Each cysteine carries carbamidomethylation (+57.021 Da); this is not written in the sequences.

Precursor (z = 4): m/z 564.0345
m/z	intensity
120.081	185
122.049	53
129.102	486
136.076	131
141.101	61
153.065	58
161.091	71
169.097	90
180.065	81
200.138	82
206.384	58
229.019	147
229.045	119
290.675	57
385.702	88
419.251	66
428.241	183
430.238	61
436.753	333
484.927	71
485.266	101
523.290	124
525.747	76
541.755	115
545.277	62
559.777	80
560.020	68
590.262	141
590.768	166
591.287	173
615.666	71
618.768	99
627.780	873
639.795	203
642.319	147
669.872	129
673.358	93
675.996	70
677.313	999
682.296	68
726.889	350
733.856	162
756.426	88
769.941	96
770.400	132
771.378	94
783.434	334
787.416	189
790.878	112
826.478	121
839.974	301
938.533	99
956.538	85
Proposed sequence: KVKEGMNIVEAMERFGSRN(deam)G
Reliability: medium
Could also be: none
Observed mass: 2252.109 Da
Assignments:
y11^2 627.780
y12^2 677.313
y13^2 733.856
y14^2 790.878
y18^3 675.996
b7 787.416
y11-18^2 618.768
b7-17^2 385.702
p-17^4 559.777
imm. F 120.081

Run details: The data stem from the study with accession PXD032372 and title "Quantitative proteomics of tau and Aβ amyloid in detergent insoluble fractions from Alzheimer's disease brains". Source organism: Homo sapiens. 1% sarkosyl extraction of frontal cortex, 100,000g pellet, trypsin or Lys-N digestion, stable isotope labelled standards, label-free LC-MS/MS on Orbitrap. The digest was prepared with Lys-N. Instrument = Orbitrap Eclipse; fragmentation = HCD.